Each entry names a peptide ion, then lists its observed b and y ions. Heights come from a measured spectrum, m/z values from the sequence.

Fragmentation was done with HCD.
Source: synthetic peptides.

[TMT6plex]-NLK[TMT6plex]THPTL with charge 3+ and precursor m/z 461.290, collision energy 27
233.15 = 40 "y2"
330.20 = 260 "y3"
407.78 = 20 "b3++"
458.31 = 80 "b4++"
526.83 = 999 "b5++"

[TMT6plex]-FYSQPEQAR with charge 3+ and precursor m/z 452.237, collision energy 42
175.12 = 529 "y1"
246.16 = 120 "y2"
300.66 = 70 "y5++"
374.21 = 280 "y3"
503.26 = 280 "y4"
540.30 = 989 "b2"
600.31 = 999 "y5"
627.33 = 80 "b3"
755.39 = 30 "b4"
815.40 = 50 "y7"

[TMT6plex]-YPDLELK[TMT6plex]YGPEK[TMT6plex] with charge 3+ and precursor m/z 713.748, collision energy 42
301.69 = 20 "y3++"
376.28 = 460 "y1"
393.23 = 999 "b1"
490.29 = 30 "b2"
505.32 = 30 "y2"
590.36 = 100 "y6++"
602.37 = 350 "y3"
605.31 = 529 "b3"
646.90 = 130 "y7++"
659.39 = 789 "y4"
711.42 = 40 "y8++"
718.40 = 100 "b4"
740.93 = 30 "b8++"
767.97 = 170 "y9++"
769.44 = 40 "b9++"
822.46 = 450 "y5"
825.48 = 20 "y10++"
847.44 = 210 "b5"
874.01 = 200 "y11++"
960.52 = 60 "b6"
1179.71 = 40 "y6"
1292.80 = 20 "y7"

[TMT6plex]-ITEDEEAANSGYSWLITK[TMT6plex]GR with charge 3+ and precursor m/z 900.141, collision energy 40
175.12 = 949 "y1"
232.14 = 160 "y2"
343.25 = 929 "b1"
345.73 = 70 "y4++"
444.30 = 240 "b2"
458.81 = 80 "y6++"
551.85 = 100 "y7++"
573.34 = 310 "b3"
589.40 = 120 "y3"
595.37 = 110 "y8++"
676.90 = 110 "y9++"
688.37 = 999 "b4"
690.45 = 370 "y4"
748.92 = 90 "y11++"
803.53 = 370 "y5"
817.41 = 839 "b5"
916.61 = 260 "y6"
946.46 = 999 "b6"
1017.49 = 629 "b7"
1088.53 = 400 "b8"
1102.69 = 190 "y7"
1189.73 = 410 "y8"
1202.57 = 200 "b9"
1262.65 = 90 "b19++"
1346.63 = 130 "b11"
1352.79 = 90 "y9"
1409.81 = 110 "y10"
1496.84 = 160 "y11"
1610.89 = 120 "y12"